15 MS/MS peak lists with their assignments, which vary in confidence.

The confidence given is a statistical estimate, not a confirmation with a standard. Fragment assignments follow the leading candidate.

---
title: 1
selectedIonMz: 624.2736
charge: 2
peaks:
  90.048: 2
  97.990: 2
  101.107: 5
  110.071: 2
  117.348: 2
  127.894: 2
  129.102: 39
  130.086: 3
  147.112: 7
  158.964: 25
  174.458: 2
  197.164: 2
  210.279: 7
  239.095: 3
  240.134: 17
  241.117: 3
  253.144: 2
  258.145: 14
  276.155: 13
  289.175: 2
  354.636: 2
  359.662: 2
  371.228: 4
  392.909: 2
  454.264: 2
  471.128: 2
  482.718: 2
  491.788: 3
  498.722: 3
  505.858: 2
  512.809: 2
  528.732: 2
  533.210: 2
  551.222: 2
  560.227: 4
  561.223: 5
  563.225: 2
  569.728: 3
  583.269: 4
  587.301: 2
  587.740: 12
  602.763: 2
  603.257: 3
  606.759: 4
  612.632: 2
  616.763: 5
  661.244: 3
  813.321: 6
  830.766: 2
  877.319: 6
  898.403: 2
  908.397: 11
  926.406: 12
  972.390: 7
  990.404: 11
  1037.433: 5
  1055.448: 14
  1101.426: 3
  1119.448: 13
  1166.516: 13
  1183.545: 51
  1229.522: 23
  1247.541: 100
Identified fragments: 147.112 = y1 +K | 276.155 = y2 +E | 661.244 = y5 +TM(ox)D(na) | 877.319 = y7 +TD | 990.404 = y8 +L | 1119.448 = y9 +E | 560.227 = y9++ | 258.145 = b2 +KE | 371.228 = b3 +L | 587.301 = b5 +TD | 972.390 = b8 +TM(ox)D(na) | 1101.426 = b9 +E | 551.222 = b9++ | 129.102 = y1-H2O | 130.086 = y1-NH3 | 813.321 = y7-CH4SO | 926.406 = y8-CH4SO | 1055.448 = y9-CH4SO | 240.134 = b2-H2O | 241.117 = b2-NH3 | 454.264 = b4-H2O | 908.397 = b8-CH4SO | 1037.433 = b9-CH4SO | 101.107 = a1 | 1247.541 = prec
Best hit: KELTDTM(ox)DEK, carrying a sodium ion in place of a proton (+21.982 Da) at an undetermined site - probable

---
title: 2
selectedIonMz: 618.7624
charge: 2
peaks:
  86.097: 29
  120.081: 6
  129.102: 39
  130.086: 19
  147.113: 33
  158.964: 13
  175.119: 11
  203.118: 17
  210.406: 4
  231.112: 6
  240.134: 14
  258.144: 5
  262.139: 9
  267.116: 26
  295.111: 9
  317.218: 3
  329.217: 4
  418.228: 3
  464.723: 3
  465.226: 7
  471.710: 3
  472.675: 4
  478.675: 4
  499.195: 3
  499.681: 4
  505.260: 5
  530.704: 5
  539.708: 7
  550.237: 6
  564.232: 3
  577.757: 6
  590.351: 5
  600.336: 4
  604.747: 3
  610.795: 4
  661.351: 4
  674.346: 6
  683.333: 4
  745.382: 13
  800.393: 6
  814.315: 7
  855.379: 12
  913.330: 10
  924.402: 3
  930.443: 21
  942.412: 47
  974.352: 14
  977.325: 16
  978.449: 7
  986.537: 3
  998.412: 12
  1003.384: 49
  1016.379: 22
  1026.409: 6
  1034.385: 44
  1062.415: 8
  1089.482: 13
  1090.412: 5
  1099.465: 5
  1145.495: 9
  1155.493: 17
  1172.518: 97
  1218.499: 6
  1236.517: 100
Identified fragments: 147.113 = y1 +K | 317.218 = y3 +GI | 683.333 = y6 +E(na)QS | 855.379 = y8 +GD | 942.412 = y9 +S | 471.710 = y9++ | 1089.482 = y10 +F | 295.111 = b2 +M(ox)F | 977.325 = b9 | 1090.412 = b10 +I | 129.102 = y1-H2O | 130.086 = y1-NH3 | 258.144 = y5-NH3++ | 924.402 = y9-H2O | 231.112 = b2-CH4SO | 913.330 = b9-CH4SO | 1026.409 = b10-CH4SO | 267.116 = a2 | 1062.415 = a10 | 1236.517 = prec | 86.097 = L/I immonium | 120.081 = F immonium
Best hit: M(ox)FSGDEQSGIK with a sodium ion in place of a proton (+21.982 Da) (unlocalised) - probable

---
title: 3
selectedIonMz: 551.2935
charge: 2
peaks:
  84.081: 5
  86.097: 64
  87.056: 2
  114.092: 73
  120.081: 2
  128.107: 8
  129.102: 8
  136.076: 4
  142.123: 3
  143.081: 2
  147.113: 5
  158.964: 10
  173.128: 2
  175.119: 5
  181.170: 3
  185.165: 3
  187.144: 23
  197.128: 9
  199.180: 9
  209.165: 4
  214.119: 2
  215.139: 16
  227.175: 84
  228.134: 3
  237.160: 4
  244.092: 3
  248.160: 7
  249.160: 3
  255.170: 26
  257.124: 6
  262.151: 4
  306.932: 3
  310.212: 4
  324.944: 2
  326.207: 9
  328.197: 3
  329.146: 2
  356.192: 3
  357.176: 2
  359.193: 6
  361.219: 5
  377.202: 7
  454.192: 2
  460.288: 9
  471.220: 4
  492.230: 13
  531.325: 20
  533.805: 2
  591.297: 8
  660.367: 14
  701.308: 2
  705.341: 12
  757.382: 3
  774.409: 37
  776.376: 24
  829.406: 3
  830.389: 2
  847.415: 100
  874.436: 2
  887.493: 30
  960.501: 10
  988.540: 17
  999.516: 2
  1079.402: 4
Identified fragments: 147.113 = y1 +K | 248.160 = y2 +T | 377.202 = y3 +E | 492.230 = y4 +D | 591.297 = y5 +V | 705.341 = y6 +N | 776.376 = y7 +A | 847.415 = y8 +A | 960.501 = y9 +I | 255.170 = b2 +(ac)-VI | 326.207 = b3 +A | 129.102 = y1-H2O | 359.193 = y3-H2O | 829.406 = y8-H2O | 830.389 = y8-NH3 | 237.160 = b2-H2O | 114.092 = a1 | 227.175 = a2 | 143.081 = internal AA | 214.119 = internal NV | 257.124 = internal AAN | 329.146 = internal NVD | 356.192 = internal AANV | 84.081 = K-NH3 immonium | 86.097 = L/I immonium | 87.056 = N immonium
Best hit: (ac)-VIAANVDETK - favoured

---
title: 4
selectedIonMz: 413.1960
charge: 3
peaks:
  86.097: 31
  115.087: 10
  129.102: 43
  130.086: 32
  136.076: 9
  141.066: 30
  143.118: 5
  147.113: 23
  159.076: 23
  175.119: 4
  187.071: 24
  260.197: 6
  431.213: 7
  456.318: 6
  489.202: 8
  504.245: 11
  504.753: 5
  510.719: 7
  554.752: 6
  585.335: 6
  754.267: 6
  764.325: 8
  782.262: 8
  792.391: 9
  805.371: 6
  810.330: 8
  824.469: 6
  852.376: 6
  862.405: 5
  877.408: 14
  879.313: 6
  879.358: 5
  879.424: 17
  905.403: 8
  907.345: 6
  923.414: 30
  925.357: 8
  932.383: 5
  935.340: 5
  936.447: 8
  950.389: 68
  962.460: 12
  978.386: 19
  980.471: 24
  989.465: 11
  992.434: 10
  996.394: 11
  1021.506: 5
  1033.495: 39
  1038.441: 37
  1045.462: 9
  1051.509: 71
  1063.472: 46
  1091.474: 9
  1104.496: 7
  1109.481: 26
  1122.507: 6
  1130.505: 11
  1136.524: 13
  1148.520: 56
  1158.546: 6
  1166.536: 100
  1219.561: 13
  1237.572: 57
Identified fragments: -
Best hit: unidentified

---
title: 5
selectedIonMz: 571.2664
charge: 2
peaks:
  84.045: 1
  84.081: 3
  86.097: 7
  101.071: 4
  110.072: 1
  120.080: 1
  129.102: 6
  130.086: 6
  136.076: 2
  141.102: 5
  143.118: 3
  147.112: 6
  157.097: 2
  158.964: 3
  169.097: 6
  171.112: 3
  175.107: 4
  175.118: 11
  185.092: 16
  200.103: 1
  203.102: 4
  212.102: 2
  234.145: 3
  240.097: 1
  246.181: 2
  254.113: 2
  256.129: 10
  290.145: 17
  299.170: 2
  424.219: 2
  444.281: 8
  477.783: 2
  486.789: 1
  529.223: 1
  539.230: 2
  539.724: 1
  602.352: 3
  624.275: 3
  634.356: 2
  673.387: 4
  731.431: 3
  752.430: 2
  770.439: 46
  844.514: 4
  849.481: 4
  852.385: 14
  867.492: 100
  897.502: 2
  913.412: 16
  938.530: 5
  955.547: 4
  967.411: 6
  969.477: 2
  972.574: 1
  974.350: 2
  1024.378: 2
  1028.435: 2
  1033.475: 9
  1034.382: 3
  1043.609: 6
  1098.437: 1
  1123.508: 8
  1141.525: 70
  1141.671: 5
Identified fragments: -
Best hit: unidentified

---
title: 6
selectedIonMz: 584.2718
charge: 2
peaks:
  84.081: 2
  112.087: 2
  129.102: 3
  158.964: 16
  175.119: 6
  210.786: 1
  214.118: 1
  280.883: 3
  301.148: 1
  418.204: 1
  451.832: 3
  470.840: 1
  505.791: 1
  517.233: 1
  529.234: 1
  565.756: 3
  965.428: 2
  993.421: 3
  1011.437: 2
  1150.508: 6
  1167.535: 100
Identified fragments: 175.119 = y1 +R | 418.204 = y3 +NE | 214.118 = b2 +VN | 301.148 = b3 +S | 993.421 = b9 | 965.428 = a9 | 1167.535 = prec | 112.087 = R-NH3 immonium
Best hit: VNSIANENER, carrying a sodium ion in place of a proton (+21.982 Da) at an undetermined site - uncertain

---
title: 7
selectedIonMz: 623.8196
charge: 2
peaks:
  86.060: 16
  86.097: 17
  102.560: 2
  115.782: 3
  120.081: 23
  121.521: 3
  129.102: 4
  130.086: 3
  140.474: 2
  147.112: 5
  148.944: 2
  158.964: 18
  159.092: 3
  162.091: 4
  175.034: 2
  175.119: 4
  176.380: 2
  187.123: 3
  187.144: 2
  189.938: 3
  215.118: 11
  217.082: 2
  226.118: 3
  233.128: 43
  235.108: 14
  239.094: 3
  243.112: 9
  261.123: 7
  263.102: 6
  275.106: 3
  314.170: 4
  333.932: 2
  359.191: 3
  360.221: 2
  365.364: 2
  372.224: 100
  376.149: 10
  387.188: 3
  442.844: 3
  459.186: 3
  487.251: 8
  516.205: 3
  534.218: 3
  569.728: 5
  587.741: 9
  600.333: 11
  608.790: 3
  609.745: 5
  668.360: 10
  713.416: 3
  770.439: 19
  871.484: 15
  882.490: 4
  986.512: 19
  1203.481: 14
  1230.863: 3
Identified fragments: 147.112 = y1 +K | 372.224 = y4 +PGA | 487.251 = y5 +D | 600.333 = y6 +I | 713.416 = y7 +L | 770.439 = y8 +G | 871.484 = y9 +T | 986.512 = y10 +D | 261.123 = b2 +(ac)-AF | 376.149 = b3 +D | 534.218 = b5 +TG | 129.102 = y1-H2O | 130.086 = y1-NH3 | 243.112 = b2-H2O | 459.186 = b4-H2O | 516.205 = b5-H2O | 86.060 = a1 | 233.128 = a2 | 217.082 = internal DT | 226.118 = internal PGA | 235.108 = internal FD-CO | 263.102 = internal FD | 387.188 = internal DTGL | 86.097 = L/I immonium | 120.081 = F immonium
Best hit: (ac)-AFDTGLIDPGAK - probable
Chemical formula: C56H87N13O19
Monoisotopic mass: 1245.6241 Da
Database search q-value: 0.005

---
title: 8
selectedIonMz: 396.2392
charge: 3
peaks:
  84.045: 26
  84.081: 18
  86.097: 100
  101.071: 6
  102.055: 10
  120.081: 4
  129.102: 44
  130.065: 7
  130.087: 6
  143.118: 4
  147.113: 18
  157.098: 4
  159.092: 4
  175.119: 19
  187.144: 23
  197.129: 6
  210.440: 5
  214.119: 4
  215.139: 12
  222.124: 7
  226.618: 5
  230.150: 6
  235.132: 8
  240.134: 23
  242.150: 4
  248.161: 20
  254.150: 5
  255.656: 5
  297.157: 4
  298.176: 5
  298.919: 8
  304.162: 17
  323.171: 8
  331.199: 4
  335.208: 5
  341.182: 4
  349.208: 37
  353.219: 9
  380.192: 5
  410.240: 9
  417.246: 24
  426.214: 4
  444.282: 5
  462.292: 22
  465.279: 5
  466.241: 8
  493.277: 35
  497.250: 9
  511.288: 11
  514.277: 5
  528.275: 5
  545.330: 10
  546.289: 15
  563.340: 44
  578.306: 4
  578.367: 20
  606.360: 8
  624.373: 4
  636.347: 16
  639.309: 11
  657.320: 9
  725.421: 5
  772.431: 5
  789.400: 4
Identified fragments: 147.113 = y1 +K | 248.161 = y2 +T | 349.208 = y3 +T | 462.292 = y4 +L | 563.340 = y5 +T | 240.134 = b2 +E(-h2o)K | 353.219 = b3 +I | 410.240 = b4 +G | 511.288 = b5 +T | 624.373 = b6 +I | 725.421 = b7 +T | 129.102 = y1-H2O | 130.087 = y1-NH3 | 230.150 = y2-H2O | 331.199 = y3-H2O | 444.282 = y4-H2O | 545.330 = y5-H2O | 222.124 = b2-H2O | 335.208 = b3-H2O | 493.277 = b5-H2O | 606.360 = b6-H2O | 84.045 = a1 | 187.144 = internal TI-CO | 197.129 = internal TI-H2O | 215.139 = internal TI | 84.081 = K-NH3 immonium | 86.097 = L/I immonium
Best hit: E(-h2o)KIGTITLTTK - probable
Chemical formula: C53H95N13O17
Monoisotopic mass: 1185.6969 Da

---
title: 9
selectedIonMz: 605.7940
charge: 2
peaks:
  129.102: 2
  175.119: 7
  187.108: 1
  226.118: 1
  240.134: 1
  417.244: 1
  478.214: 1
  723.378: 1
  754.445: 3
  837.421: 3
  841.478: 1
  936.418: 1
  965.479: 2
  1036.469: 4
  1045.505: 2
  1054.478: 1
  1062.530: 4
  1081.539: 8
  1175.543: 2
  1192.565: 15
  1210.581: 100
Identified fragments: 175.119 = y1 +R | 417.244 = y3 +LE | 1081.539 = y8 | 1036.469 = b8 | 936.418 = y7-NH3 | 240.134 = b2-H2O | 1210.581 = prec
Best hit: EKWAQELER plus a sodium ion in place of a proton (+21.982 Da), site not determined - uncertain

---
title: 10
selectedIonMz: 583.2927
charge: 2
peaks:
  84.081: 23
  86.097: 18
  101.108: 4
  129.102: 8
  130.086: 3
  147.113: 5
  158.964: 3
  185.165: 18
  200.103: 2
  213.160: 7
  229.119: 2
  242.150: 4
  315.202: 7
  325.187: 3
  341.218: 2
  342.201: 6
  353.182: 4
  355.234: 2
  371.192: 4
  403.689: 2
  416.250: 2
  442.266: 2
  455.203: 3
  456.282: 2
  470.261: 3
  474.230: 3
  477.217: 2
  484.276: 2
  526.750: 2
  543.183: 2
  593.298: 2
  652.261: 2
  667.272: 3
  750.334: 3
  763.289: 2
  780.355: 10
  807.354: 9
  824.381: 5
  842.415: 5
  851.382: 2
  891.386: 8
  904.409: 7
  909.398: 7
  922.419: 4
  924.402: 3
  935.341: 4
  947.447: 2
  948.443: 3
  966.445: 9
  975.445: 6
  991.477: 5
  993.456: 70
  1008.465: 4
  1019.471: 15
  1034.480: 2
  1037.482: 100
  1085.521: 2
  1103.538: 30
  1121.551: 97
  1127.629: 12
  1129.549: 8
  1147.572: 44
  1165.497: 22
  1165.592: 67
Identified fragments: -
Best hit: unknown

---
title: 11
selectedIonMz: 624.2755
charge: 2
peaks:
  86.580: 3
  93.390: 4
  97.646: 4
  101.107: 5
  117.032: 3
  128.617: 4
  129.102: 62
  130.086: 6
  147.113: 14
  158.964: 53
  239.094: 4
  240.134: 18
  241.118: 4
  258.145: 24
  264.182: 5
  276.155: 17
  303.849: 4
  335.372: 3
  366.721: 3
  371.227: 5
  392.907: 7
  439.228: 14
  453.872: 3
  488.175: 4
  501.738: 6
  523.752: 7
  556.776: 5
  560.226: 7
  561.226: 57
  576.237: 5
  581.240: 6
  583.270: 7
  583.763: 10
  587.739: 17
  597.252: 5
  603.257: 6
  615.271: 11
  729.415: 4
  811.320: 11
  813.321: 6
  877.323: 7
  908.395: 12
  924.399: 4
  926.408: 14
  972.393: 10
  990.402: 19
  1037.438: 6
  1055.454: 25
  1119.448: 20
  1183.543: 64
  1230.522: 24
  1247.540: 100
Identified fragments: 147.113 = y1 +K | 276.155 = y2 +E | 877.323 = y7 | 990.402 = y8 +L | 1119.448 = y9 +E | 560.226 = y9++ | 258.145 = b2 +KE | 371.227 = b3 +L | 972.393 = b8 | 129.102 = y1-H2O | 130.086 = y1-NH3 | 813.321 = y7-CH4SO | 926.408 = y8-CH4SO | 1055.454 = y9-CH4SO | 240.134 = b2-H2O | 241.118 = b2-NH3 | 908.395 = b8-CH4SO | 1037.438 = b9-CH4SO | 101.107 = a1 | 615.271 = prec-H2O++ | 1247.540 = prec
Best hit: KELTDTM(ox)DEK plus a sodium ion in place of a proton (+21.982 Da), site not determined - probable

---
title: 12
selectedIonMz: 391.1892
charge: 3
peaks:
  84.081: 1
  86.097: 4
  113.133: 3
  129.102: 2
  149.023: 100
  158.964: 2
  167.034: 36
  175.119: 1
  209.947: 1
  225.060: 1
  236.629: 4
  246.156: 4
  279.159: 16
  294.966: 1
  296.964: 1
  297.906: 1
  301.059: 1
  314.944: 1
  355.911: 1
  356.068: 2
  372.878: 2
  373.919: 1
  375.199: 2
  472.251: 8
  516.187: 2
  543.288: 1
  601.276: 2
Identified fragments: 175.119 = y1 +R | 246.156 = y2 +A | 375.199 = y3 +E | 472.251 = y4 +P | 236.629 = y4++ | 543.288 = y5 +A | 516.187 = b4 | 86.097 = L/I immonium
Best hit: NM(ox)H(ox)TIAPEAR - uncertain

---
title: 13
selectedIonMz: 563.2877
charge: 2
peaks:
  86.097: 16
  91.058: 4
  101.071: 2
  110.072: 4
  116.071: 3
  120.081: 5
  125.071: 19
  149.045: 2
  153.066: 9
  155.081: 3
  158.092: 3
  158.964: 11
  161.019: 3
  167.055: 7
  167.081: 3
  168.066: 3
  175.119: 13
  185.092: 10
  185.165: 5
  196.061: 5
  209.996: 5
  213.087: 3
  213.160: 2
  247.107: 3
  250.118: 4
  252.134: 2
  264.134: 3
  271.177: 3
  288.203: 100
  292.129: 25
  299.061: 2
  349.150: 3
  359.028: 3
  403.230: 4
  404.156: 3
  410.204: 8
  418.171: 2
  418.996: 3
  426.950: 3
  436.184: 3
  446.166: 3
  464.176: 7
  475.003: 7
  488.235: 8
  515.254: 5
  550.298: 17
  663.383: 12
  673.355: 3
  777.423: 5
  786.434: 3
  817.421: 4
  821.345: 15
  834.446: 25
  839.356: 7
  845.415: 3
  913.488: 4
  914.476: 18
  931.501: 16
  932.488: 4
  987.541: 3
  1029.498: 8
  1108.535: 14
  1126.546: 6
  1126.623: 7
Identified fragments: 175.119 = y1 +R | 288.203 = y2 +I | 403.230 = y3 +D | 550.298 = y4 +F | 663.383 = y5 +I | 777.423 = y6 +N | 834.446 = y7 +G | 931.501 = y8 +P | 292.129 = b3 +D(-h2o)PP | 349.150 = b4 +G | 158.092 = y1-NH3 | 271.177 = y2-NH3 | 817.421 = y7-NH3 | 913.488 = y8-H2O | 914.476 = y8-NH3 | 446.166 = b5-NH3 | 821.345 = b8-NH3 | 167.081 = a2 | 264.134 = a3 | 155.081 = internal PG | 252.134 = internal PPG | 86.097 = L/I immonium | 120.081 = F immonium
Best hit: D(-h2o)PPGNIFDIR - probable
Chemical formula: C51H76N14O15
Monoisotopic mass: 1124.5615 Da
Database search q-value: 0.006

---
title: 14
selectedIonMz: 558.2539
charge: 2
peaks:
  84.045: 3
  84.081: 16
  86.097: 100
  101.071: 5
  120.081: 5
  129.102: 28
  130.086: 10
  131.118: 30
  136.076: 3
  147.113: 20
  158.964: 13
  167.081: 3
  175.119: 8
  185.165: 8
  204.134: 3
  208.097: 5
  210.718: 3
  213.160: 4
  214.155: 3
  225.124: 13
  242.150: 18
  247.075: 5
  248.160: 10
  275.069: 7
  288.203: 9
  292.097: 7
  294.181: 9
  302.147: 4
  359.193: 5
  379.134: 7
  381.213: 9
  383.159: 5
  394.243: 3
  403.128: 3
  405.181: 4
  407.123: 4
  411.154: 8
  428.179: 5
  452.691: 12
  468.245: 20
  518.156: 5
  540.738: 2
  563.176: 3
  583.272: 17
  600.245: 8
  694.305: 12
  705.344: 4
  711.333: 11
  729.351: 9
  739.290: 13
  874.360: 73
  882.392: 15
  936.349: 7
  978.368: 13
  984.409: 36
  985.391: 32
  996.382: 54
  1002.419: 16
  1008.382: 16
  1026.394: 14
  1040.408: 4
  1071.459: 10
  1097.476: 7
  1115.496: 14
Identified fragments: 147.113 = y1 +K | 294.181 = y2 +F | 381.213 = y3 +S | 468.245 = y4 +S | 583.272 = y5 +D | 711.333 = y6 +Q | 874.360 = y7 +M(diox) | 1002.419 = y8 +Q | 242.150 = b2 +LQ | 405.181 = b3 +M(diox) | 129.102 = y1-H2O | 130.086 = y1-NH3 | 694.305 = y6-NH3 | 984.409 = y8-H2O | 985.391 = y8-NH3 | 225.124 = b2-NH3 | 214.155 = a2 | 1115.496 = prec | 292.097 = internal QM(diox) | 407.123 = internal M(diox)QD | 84.045 = Q-NH3 immonium | 84.081 = K-NH3 immonium | 86.097 = L/I immonium | 101.071 = Q immonium | 120.081 = F immonium
Best hit: LQM(diox)QDSSFK - probable
Chemical formula: C46H74N12O18S
Monoisotopic mass: 1114.4965 Da
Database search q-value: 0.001

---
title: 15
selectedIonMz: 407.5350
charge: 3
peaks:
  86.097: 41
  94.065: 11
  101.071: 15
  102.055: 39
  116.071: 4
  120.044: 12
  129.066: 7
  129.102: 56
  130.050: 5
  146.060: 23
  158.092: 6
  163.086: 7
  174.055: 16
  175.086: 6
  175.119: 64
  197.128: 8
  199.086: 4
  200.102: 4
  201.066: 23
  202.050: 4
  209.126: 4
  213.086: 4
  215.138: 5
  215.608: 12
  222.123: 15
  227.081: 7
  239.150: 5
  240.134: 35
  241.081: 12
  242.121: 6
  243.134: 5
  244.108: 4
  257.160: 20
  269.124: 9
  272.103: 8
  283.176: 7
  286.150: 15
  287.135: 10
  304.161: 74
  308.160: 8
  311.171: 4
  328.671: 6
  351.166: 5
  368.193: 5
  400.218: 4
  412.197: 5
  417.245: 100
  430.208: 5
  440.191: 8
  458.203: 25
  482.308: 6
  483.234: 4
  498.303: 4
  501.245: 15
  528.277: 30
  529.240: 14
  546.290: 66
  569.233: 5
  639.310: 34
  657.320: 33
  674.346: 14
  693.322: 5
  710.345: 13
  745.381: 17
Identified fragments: 175.119 = y1 +R | 304.161 = y2 +E | 417.245 = y3 +L | 209.126 = y3++ | 546.290 = y4 +E | 674.346 = y5 +Q | 745.381 = y6 +A | 158.092 = y1-NH3 | 286.150 = y2-H2O | 287.135 = y2-NH3 | 400.218 = y3-NH3 | 528.277 = y4-H2O | 657.320 = y5-NH3 | 328.671 = y5-H2O++ | 240.134 = b2-H2O | 458.203 = b3-H2O | 529.240 = b4-H2O | 102.055 = a1 | 200.102 = internal AQ | 215.138 = internal EL-CO | 243.134 = internal EL | 86.097 = L/I immonium | 101.071 = Q immonium
Best hit: EKW(diox)AQELER - probable
Chemical formula: C52H81N15O19
Monoisotopic mass: 1219.5833 Da
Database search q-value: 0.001

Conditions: The biological source of the sample is Nitrososphaera viennensis EN76. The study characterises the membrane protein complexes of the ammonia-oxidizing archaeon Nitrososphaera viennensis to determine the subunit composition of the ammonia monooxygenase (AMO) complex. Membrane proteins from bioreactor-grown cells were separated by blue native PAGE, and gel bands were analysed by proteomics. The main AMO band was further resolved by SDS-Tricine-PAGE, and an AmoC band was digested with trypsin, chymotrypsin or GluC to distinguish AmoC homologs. Membrane fractions were isolated by ultracentrifugation, solubilised with DDM and separated by 3-12% BN-PAGE or 15% SDS-Tricine-PAGE. Gel bands were reduced, alkylated and digested with trypsin, chymotrypsin or GluC, then desalted on C18 StageTips. Analysis by nanoLC-MS/MS on a Q Exactive HF-X with HCD. The protein sample was treated with trypsin for digestion. Fragment m/z values are singly charged equivalents where a charge could be assigned, and as recorded otherwise.